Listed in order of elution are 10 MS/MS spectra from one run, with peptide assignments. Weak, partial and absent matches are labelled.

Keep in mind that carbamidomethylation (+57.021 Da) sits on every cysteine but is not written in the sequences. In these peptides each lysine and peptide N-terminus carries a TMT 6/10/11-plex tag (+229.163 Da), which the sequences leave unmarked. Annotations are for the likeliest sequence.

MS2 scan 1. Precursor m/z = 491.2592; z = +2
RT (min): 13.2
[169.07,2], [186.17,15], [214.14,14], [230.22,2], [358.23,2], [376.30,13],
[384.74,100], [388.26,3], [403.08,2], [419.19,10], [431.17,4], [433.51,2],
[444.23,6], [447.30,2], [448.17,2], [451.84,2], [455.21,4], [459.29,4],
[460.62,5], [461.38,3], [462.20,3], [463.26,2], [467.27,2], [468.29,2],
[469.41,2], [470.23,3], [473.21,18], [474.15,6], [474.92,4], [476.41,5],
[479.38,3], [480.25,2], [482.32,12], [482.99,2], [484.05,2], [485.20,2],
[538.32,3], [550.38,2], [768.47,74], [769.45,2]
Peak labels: -
Rank 1: not identified
Neutral mass: 980.504 Da

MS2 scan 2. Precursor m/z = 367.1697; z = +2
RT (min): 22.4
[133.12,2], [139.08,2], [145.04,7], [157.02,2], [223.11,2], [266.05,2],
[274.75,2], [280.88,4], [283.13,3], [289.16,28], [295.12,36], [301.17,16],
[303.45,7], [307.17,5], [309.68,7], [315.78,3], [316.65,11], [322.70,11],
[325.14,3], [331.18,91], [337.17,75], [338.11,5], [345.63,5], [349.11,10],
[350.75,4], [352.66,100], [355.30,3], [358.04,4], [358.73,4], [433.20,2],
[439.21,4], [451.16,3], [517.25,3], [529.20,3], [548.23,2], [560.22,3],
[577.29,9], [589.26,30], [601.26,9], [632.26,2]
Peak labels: -
Rank 1: no confident match
Neutral mass: 732.325 Da

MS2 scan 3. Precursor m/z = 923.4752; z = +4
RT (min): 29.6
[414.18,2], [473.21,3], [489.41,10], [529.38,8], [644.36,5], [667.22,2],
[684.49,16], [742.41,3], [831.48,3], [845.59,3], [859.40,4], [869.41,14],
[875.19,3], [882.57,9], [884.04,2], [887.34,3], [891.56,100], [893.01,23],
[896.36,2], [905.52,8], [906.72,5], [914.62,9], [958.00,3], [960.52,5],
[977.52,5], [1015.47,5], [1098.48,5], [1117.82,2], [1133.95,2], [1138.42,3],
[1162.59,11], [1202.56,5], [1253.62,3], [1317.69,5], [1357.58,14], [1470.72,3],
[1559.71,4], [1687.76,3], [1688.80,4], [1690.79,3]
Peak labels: -
Rank 1: unidentified
Neutral mass: 3689.872 Da

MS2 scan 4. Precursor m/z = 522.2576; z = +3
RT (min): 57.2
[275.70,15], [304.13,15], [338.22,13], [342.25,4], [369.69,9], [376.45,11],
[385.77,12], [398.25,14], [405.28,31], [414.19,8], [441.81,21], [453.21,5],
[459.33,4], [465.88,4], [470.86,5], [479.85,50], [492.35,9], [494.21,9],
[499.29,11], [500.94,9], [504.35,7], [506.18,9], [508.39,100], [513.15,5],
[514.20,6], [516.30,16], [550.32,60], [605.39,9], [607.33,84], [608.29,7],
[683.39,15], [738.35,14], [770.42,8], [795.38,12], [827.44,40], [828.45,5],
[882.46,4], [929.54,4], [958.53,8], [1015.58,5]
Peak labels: -
Rank 1: no confident match
Neutral mass: 1563.751 Da

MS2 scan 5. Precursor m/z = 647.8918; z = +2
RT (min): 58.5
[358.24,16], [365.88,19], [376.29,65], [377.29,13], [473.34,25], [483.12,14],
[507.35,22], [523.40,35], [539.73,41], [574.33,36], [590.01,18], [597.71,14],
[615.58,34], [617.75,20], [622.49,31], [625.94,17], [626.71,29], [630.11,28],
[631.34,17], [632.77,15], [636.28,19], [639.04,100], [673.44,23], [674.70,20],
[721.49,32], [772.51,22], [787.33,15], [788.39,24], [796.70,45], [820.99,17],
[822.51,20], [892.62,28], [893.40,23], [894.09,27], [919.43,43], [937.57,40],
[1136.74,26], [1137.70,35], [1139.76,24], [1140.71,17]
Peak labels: {"376.29": "y(1) +K", "523.40": "y(2) +F", "622.49": "y(3) +V", "721.49": "y(4) +V", "937.57": "y(6) +SE", "358.24": "b(1) +Q", "574.33": "b(3) +SE", "673.44": "b(4) +V", "772.51": "b(5) +V", "919.43": "b(6) +F", "639.04": "precursor-H2O^2", "377.29": "y(1) 13C"}
Rank 1: QSEVVFK
ID confidence: 0.80
Other candidates: anything else - 0.20
Neutral mass: 1293.769 Da

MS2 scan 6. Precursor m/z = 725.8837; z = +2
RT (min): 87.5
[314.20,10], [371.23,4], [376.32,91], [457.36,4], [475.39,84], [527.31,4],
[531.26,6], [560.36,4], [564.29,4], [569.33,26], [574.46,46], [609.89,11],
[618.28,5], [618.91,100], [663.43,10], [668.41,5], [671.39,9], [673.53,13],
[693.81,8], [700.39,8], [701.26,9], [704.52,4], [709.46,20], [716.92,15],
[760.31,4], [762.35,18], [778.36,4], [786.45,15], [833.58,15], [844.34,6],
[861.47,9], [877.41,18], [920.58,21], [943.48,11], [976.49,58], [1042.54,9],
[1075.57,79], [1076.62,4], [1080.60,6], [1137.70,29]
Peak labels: -
Rank 1: no peptide assigned
Neutral mass: 1449.753 Da

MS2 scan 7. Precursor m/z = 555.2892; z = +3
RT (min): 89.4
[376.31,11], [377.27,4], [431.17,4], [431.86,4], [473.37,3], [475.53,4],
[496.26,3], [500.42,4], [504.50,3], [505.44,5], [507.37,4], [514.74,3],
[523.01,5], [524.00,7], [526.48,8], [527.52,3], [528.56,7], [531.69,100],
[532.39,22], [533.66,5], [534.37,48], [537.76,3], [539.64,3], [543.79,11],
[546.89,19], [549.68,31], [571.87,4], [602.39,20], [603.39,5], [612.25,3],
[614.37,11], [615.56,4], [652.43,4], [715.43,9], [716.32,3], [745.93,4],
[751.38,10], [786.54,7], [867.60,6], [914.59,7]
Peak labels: -
Rank 1: unidentified
Neutral mass: 1662.846 Da

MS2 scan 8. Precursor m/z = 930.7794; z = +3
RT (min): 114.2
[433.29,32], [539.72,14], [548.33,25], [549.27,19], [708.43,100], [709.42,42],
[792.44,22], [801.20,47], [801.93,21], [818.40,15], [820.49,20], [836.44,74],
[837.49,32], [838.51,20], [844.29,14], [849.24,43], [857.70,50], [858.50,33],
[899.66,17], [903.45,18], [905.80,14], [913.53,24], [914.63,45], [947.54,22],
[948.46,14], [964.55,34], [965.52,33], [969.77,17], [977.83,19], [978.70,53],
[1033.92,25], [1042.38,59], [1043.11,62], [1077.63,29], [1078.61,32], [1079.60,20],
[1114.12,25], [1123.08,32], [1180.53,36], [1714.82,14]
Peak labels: -
Rank 1: unassigned
Neutral mass: 2789.316 Da

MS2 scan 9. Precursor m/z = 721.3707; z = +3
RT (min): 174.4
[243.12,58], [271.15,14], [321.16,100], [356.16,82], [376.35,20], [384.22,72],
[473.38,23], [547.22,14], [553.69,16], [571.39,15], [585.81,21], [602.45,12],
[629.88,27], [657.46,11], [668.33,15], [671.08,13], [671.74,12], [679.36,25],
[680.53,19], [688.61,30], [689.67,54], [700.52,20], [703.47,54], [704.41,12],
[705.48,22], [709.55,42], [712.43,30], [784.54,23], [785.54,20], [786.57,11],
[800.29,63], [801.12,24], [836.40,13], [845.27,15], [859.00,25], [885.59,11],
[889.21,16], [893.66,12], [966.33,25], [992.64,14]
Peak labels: -
Rank 1: no confident match
Neutral mass: 2161.090 Da

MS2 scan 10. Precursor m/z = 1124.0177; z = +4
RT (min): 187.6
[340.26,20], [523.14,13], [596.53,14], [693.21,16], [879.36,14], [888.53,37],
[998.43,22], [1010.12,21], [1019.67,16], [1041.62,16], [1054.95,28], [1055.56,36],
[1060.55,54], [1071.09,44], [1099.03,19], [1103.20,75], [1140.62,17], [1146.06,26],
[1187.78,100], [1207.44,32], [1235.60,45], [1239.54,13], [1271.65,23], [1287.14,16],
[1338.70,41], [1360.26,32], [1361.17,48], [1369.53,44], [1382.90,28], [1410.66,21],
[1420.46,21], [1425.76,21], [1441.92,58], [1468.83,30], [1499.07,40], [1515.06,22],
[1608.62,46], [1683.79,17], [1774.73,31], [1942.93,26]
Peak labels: -
Rank 1: unassigned
Neutral mass: 4492.042 Da

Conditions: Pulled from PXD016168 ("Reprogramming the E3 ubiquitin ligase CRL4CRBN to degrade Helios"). Sample organism: Homo sapiens. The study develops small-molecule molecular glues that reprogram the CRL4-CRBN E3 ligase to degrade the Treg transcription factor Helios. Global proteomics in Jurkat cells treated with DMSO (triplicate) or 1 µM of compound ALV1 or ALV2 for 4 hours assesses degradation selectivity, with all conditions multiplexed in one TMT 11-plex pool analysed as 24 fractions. Experimental condition: run type: fraction series; strain: Jurkat; material: cells; health: T-cell acute lymphoblastic leukemia cell line; time: 4 hours; tmt channels: vehicle (DMSO) x3, ALV1 1 µM, ALV2 1 µM; fraction: 10. Peptides were produced with trypsin as the protease. Mass spectrometer Orbitrap Fusion Lumos, fragmentation CID. Fragment masses are of low resolution, good to about 0.5 m/z.